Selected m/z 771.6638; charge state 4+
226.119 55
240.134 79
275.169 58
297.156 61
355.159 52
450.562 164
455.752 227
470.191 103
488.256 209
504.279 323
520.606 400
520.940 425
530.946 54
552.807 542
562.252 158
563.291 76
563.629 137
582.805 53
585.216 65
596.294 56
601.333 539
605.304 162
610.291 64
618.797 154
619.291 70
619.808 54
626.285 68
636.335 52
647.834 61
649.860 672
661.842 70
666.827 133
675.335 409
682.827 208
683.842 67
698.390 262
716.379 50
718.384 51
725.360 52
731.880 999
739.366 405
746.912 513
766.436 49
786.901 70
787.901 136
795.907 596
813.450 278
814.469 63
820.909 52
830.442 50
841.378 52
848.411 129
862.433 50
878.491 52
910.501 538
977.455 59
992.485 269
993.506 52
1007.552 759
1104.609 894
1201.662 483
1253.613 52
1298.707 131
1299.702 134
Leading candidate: GAPAADDDKGPQQLLLPPPPPPPPAAALDGAK via the M+1 peak
ID confidence: 0.90
Other candidates: none
Elemental formula: C139H220N36O43 | Explained intensity: 62% | Cleavages seen: 16 of 31 | Protein: Forkhead box protein G1 (FOXG1, P55316) | Location: 89-120 | Taxon: Homo sapiens | Observed mass: 3082.626 Da (M+1 peak) | Residues whose order the peaks leave open: G1-P3, A5-K9, G10-Q12, P24-D29, G30-K32
Explained peaks:
ion	m/z
b3	226.119
int. APA	240.134
y3	275.169
b4	297.156
int. PAAD	355.159
y10++	455.752
int. PAADD	470.191
y11++	504.279
y12++	552.807
b12++	562.252
int. PAADDD	585.216
y13++	601.333
b13++	626.285
y14++	649.860
b14++	682.827
y15++	698.390
b15++	739.366
y16++	746.912
b16-H2O++	786.901
b16++	795.907
y9	813.450
b9	841.378
y10	910.501
y11	1007.552
y12	1104.609
y13	1201.662
y14	1298.707
y14 13C	1299.702

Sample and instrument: This sample is of Homo sapiens origin. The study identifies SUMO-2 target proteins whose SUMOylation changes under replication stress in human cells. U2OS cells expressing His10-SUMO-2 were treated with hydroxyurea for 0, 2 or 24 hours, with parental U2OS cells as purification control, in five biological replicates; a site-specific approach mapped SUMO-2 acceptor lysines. Proteolysis was carried out with trypsin. The fragmentation method was HCD.